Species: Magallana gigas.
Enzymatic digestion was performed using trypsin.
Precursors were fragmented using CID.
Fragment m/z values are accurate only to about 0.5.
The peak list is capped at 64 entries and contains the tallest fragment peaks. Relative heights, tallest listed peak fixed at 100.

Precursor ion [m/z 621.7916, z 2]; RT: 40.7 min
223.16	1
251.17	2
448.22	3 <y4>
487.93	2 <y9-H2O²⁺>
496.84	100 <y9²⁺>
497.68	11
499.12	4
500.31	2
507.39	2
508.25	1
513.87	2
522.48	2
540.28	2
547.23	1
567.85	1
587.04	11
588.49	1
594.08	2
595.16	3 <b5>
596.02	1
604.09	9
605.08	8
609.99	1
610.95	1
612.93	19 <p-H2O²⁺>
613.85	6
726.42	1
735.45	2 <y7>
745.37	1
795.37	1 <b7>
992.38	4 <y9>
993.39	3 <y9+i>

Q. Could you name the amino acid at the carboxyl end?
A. R, arginine.

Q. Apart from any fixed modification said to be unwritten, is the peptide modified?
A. Yes, the peptide bears carbamidomethylation on C4.

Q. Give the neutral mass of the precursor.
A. A neutral mass of 1241.569 Da follows from (m/z − 1.00728) × 2.

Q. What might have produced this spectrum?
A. YSPC(cam)STVSSVR
Estimated confidence: 0.99
Alternatives: -

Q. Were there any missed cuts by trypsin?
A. Zero.

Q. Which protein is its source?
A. StAR-related lipid transfer protein 3 (A0A8W8NKU5), residues 63 to 73; the same sequence is also encoded elsewhere (other genes: 3).